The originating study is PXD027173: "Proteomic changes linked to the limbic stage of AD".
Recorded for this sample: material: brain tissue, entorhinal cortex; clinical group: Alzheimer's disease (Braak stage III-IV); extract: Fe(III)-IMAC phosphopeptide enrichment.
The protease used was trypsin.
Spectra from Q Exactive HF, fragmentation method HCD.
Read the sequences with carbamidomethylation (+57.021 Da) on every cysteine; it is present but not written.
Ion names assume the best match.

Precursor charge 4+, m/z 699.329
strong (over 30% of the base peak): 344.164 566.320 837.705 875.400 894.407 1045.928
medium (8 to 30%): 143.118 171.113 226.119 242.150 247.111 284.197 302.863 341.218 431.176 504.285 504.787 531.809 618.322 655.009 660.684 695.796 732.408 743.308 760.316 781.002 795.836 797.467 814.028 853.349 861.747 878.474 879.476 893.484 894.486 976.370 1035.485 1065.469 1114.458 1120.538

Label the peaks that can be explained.
247.11 y2
344.16 y3
431.18 y7++
976.37 y8
695.80 y12++
760.32 y13++
795.84 y14++
853.35 y15++
1045.93 y19++
1114.46 y20++
743.31 y20+++
781.00 y21+++
814.03 y22+++
837.71 y23+++
875.40 y24+++
894.41 y25+++
171.11 b2
284.20 b3
1065.47 y20-H3PO4++
143.12 a2
242.15 int(GIA)
341.22 int(GIAV)

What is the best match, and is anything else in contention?
LGIAVIHGEAQDAESDLVDGRHS[+79.9663]PPM, probability 98%

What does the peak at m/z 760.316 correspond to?
Peak at m/z 760.316, assigned y13++: the last 13 residues (ESDLVDGRHSPPM), charge 2+.